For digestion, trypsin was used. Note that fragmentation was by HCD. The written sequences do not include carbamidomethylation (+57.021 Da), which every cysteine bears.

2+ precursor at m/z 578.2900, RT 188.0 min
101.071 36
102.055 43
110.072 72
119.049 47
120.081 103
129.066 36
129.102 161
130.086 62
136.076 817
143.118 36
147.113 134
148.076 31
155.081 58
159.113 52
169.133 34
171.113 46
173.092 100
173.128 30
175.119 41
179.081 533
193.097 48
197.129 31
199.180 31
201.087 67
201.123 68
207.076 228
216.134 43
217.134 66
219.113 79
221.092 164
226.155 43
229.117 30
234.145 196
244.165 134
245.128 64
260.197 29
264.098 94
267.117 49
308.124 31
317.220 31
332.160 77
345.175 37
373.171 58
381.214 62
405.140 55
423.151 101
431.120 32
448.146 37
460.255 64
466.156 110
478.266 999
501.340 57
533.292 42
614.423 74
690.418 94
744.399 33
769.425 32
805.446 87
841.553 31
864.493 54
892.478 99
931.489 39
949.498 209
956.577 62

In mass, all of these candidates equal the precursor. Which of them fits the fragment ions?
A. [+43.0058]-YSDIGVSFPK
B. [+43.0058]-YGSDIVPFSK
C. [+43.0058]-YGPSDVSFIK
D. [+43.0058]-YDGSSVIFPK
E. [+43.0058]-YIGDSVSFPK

(B)

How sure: 99%
Interpreted peaks:
120.081  F immonium
129.102  y1-H2O
130.086  y1-NH3
136.076  Y immonium
147.113  y1
169.133  int. VP-CO
179.081  a1
197.129  int. VP
201.123  int. DI-CO
207.076  b1
216.134  y2-H2O
217.134  int. PF-CO
229.117  int. DI
234.145  y2
245.128  int. PF
264.098  b2
332.160  int. PFS
373.171  int. GSDI
381.214  y3
448.146  b4-H2O
460.255  y4-H2O
466.156  b4
478.266  y4
690.418  y6
805.446  y7
892.478  y8
931.489  y9-H2O
949.498  y9